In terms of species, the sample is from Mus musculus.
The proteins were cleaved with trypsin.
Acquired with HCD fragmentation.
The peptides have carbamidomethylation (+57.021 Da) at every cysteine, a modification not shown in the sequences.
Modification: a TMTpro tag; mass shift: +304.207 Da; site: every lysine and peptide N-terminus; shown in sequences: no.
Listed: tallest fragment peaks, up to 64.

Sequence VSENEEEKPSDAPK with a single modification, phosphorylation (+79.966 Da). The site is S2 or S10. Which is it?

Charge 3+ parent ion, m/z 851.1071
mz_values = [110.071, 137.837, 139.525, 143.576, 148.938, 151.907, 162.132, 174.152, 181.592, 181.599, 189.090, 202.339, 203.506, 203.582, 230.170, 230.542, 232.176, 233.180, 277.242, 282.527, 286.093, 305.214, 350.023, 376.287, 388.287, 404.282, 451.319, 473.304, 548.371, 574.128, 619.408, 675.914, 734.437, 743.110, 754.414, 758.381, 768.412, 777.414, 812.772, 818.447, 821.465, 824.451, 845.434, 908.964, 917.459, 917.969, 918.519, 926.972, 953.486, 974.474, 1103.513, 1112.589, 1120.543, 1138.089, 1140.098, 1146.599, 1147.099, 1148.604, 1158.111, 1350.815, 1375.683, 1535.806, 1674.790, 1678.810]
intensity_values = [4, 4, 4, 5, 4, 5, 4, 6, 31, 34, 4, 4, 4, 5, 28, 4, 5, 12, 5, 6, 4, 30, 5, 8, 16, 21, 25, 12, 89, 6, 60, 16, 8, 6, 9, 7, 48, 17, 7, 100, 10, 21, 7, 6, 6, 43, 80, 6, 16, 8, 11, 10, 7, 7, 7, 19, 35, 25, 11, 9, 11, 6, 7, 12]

It is S2, and not S10, that fits y7²⁺ at 675.914, y5 at 821.465 and y6 at 918.519. The site is S2, that is, VS[Phospho]ENEEEKPSDAPK.

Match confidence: 0.99
Fragment assignments:
ion	m/z
y1	451.32
y2	548.37
y3	619.41
y4	734.44
y5	821.47
y6	918.52
y7	1350.82
y7²⁺	675.91
b1	404.28
b2-H3PO4	473.30
b6-H3PO4	974.47
b7-H3PO4	1103.51
b8-H3PO4	1535.81
b8-H3PO4²⁺	768.41
b11-H3PO4²⁺	917.97
b12-H3PO4²⁺	953.49
a1	376.29
parent-H3PO4³⁺	818.45
parent-NH3³⁺	845.43
intact tag	305.21